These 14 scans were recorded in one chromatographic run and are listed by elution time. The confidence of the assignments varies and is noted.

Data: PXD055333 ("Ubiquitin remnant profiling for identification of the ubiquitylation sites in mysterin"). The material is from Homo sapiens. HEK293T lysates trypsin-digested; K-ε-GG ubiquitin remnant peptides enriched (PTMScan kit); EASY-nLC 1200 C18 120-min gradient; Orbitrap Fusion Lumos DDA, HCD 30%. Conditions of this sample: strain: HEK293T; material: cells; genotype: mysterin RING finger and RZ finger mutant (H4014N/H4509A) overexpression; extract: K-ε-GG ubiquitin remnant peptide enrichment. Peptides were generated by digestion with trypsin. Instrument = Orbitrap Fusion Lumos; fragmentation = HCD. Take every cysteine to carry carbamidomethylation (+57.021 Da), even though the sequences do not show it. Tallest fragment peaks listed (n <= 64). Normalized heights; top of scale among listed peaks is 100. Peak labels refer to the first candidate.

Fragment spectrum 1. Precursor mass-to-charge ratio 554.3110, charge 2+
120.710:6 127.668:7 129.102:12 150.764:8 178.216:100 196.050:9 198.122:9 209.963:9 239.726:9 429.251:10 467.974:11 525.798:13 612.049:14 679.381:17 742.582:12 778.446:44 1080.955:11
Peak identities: 129.102 y1-H2O; 429.251 b3; 679.381 y5; 778.446 y6
ID: SK[GG]VFKQEK (probable)
Formula: C49H82N14O15
Bond coverage: 2 of 7
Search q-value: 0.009
Precursor neutral mass: 1106.607 Da

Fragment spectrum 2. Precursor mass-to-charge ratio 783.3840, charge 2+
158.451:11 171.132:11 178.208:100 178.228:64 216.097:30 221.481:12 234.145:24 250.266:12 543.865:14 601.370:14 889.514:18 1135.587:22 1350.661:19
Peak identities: 216.097 b2; 234.145 y2; 889.514 y7; 1135.587 y9; 1350.661 y11
ID: SQNTDMVQK[GG]SVSK (probable)
Formula: C62H108N20O25S
Bond coverage: 4 of 12
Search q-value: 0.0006
Precursor neutral mass: 1564.753 Da

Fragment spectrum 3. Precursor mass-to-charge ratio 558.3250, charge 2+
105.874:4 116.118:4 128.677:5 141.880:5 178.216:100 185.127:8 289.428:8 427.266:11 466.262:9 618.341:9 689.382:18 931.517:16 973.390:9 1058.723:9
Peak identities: 185.127 b2; 427.266 b3; 466.262 y8++; 618.341 y6; 689.382 y7; 931.517 y8
ID: LAK[GG]ADGIVSK (probable)
Formula: C48H86N14O16
Bond coverage: 3 of 9
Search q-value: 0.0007
Precursor neutral mass: 1114.635 Da

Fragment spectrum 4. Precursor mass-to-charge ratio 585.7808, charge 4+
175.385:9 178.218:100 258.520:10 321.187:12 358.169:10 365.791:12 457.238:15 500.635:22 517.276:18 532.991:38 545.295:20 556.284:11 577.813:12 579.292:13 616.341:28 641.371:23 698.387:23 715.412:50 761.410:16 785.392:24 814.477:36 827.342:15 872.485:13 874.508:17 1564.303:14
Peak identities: 321.187 y5++; 579.292 b5; 641.371 y5; 698.387 y6
ID: HLQEASATDGK[GG]GDSMGPLQQR (possible)
Precursor neutral mass: 2339.094 Da

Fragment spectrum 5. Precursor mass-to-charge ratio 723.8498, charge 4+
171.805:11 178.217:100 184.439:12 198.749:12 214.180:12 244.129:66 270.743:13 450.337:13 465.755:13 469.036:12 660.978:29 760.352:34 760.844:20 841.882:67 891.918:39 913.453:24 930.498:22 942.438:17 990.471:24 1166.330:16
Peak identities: 465.755 y8++; 760.352 y13++; 841.882 y14++; 913.453 b7; 930.498 y8; 990.471 y17++
ID: LLK[GG]EGEEPTVYSDEEEPKDESARK (possible)
Precursor neutral mass: 2891.370 Da

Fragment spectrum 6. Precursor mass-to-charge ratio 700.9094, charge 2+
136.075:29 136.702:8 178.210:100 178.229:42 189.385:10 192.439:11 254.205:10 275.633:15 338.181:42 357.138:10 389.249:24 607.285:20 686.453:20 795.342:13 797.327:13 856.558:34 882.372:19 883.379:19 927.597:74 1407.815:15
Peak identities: 357.138 b4-H2O; 389.249 y2; 686.453 y5; 856.558 y7; 927.597 y8
ID: GTDTVAGLALIK[GG]K (likely); alternatively GTDTVAGLALIKK[GG] (unlikely)
The fragments leave the site open.
Precursor neutral mass: 1399.804 Da

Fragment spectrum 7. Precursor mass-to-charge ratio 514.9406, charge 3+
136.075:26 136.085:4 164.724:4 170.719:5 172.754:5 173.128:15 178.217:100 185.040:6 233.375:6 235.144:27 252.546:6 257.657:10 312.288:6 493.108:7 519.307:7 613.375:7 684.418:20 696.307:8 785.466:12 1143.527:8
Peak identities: 136.075 immonium Y; 235.144 a2; 257.657 y3++; 613.375 y4; 684.418 y5; 785.466 y6
ID: YVFSNFTAVPK[GG]R (probable)
Formula: C72H107N19O19
Bond coverage: 4 of 11
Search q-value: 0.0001
Precursor neutral mass: 1541.800 Da

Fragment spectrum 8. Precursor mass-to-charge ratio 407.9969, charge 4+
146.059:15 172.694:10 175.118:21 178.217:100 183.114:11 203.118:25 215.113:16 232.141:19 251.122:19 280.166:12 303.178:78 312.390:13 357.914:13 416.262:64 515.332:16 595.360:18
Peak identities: 175.118 y1; 215.113 y2-NH3; 232.141 y2; 251.122 a2; 303.178 y3; 416.262 y4; 515.332 y5; 595.360 PGK[GG]VV internal
ID: FMKPGK[GG]VVLVLAGR (possible); alternatively FMK[GG]PGKVVLVLAGR (possible)
The fragments leave the site open.
Precursor neutral mass: 1627.958 Da

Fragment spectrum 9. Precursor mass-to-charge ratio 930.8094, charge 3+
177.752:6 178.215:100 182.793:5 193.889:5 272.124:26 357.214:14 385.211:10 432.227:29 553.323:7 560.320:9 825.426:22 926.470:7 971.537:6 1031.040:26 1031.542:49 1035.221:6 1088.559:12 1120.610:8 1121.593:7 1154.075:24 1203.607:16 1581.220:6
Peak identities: 272.124 b3; 357.214 a4; 385.211 b4; 432.227 y4; 560.320 y5; 825.426 y14++; 1031.040 y19++; 1031.542 y19++ isotope; 1088.559 y20++; 1120.610 y10; 1154.075 y21++; 1203.607 y22++
ID: GVDIVMDPLGGSDTAK[GG]GYNLLKPMGK (probable)
Formula: C121H200N32O39S2
Bond coverage: 9 of 25
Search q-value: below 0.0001
Precursor neutral mass: 2789.406 Da

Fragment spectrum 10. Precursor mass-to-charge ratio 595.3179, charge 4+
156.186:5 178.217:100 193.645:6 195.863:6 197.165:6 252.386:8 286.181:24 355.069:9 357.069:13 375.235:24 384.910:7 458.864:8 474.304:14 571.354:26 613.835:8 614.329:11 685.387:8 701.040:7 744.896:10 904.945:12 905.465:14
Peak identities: 286.181 b5++; 375.235 y3; 474.304 y4; 571.354 b5; 613.835 b11++; 685.387 b6; 744.896 b13++
ID: KILSENFGSIHVYFGDPVSLR (probable)
Formula: C110H168N28O31
Bond coverage: 6 of 20
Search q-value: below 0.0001
Precursor neutral mass: 2377.242 Da

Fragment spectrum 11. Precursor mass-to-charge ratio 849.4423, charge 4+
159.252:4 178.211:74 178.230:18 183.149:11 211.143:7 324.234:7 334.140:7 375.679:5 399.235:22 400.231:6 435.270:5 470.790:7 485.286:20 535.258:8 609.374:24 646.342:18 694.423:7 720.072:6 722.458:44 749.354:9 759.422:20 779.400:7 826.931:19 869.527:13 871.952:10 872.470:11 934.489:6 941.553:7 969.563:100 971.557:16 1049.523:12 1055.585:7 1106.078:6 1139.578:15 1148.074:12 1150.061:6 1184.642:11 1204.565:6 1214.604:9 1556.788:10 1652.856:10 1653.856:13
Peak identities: 183.149 PI-CO internal; 211.143 PI internal; 334.140 FAD internal; 399.235 b3; 435.270 b7++; 470.790 b8++; 485.286 y8++; 609.374 b5; 646.342 y5; 722.458 b6; 759.422 y6; 826.931 y15++; 869.527 b7; 871.952 b15++; 934.489 y17++; 969.563 y8; 1049.523 y19++; 1055.585 b9; 1106.078 y20++; 1139.578 b21-NH3++; 1148.074 b21++; 1184.642 b10; 1652.856 y15; 1653.856 y15 isotope
ID: K[GG]GVPIIFADELDDSKPPPSSSMPLILQEEK (probable)
Formula: C151H244N36O50S
Bond coverage: 14 of 29
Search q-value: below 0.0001
Precursor neutral mass: 3393.740 Da

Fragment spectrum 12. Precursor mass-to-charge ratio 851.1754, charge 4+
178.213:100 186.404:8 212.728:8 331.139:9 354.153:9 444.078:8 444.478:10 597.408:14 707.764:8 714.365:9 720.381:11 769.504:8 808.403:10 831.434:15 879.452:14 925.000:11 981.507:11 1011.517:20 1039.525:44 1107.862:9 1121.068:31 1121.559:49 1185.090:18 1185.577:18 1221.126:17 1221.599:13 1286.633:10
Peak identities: 597.408 y5; 714.365 b8-H2O; 831.434 b9; 925.000 y15++; 1039.525 y18++; 1121.068 y19++; 1185.090 y20++
ID: QAAAYGLGVMAQYGGDNYRPFCTEALPLLVR (possible)
Precursor neutral mass: 3400.672 Da

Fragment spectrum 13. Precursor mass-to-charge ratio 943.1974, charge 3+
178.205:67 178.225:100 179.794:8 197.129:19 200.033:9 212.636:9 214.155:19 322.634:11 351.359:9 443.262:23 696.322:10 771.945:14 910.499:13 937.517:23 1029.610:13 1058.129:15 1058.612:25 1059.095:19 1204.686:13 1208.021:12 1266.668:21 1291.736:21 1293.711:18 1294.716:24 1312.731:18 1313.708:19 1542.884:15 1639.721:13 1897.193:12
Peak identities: 214.155 a2; 443.262 y4; 696.322 b6-NH3; 937.517 parent-NH3+++; 1058.129 y18++; 1204.686 y10; 1291.736 y11; 1293.711 y22++
ID: QLDENISLFLIHLSPYFLLKPAQK (possible)
Precursor neutral mass: 2826.570 Da

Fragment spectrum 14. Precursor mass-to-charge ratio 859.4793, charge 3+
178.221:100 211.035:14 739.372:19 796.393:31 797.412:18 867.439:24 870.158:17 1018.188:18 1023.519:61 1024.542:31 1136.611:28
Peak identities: 739.372 y6; 796.393 y7; 867.439 y8; 1023.519 y10; 1136.611 y11
ID: TKNWSLIGSVLGALIGVAGSTYVNR (possible)
Precursor neutral mass: 2575.416 Da